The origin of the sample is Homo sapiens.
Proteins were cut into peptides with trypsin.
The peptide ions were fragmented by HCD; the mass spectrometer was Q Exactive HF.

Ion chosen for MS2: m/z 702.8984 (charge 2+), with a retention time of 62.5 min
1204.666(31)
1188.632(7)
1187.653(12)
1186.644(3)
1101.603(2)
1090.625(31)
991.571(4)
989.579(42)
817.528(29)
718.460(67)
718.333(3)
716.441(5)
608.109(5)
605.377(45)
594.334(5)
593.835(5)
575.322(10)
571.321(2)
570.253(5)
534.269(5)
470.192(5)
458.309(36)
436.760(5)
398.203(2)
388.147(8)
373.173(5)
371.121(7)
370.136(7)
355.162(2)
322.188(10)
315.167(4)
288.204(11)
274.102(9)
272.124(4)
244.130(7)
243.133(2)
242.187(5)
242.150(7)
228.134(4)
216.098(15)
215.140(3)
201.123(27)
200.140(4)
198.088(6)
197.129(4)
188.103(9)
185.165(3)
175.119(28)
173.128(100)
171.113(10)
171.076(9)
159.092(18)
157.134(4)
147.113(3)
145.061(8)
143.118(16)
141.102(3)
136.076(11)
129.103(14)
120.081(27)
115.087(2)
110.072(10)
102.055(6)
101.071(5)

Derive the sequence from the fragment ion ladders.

Precursor: m/z 702.8984; charge: 2+; neutral mass: 1403.782 Da.

With water plus a proton (19.018) as the starting point, the y ladder from the C-terminus reads:
y1 175.119: +156.101 = R
y2 288.204: +113.085 = L/I
y4 458.309: +170.105 = possibly A + V, or G + L/I
y5 605.377: +147.068 = F
y6 718.460: +113.083 = L/I
y7 817.528: +99.068 = V
y8 989.579: +172.051 = D(+57.02)
y9 1090.625: +101.046 = T
y10 1204.666: +114.041 = N
From: last y ion; to: whole peptide (MH+); difference: 200.12 = possibly L/I + S, or T + V

b series (read from the N-terminus; start 1.007, a proton):
b2 201.123: +200.116 = possibly L/I + S, or T + V
b3 315.167: +114.044 = N

These steps get as far as {200.116}NTD(+57.02)VLF{170.105}LR, leaving the gaps open. L = Leu or Ile.

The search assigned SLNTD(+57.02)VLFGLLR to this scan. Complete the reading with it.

200.116 Da is SL, whose residues add up to 200.116.
170.105 Da is GL, whose residues add up to 170.106.
Whole peptide: calculated 1403.777 Da, measured 1403.782.

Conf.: very likely, 90%
Fragment ions: y1 +R = 175.119 | y2 +L = 288.204 | y4 +GL = 458.309 | y5 +F = 605.377 | y6 +L = 718.460 | y7 +V = 817.528 | y8 +D(+57.02) = 989.579 | y9 +T = 1090.625 | y10 +N = 1204.666 | b2 +SL = 201.123 | b3 +N = 315.167 | y10-H2O²⁺ = 593.835 | b4-H2O = 398.203 | b5-H2O = 570.253 | a2 = 173.128 | int GL-CO = 143.118 | int GL = 171.113 | int NT-CO = 188.103 | int NT-H2O = 198.088 | int LN-CO = 200.140 | int NT = 216.098 | int LN = 228.134 | int D(+57.02)V-CO = 244.130 | int D(+57.02)V = 272.124 | int TD(+57.02) = 274.102 | int TD(+57.02)V-H2O = 355.162 | int NTD(+57.02)-H2O = 370.136 | int TD(+57.02)V = 373.173 | int NTD(+57.02) = 388.147 | Imm-F = 120.081 | y10-H2O²⁺ M+1 = 594.334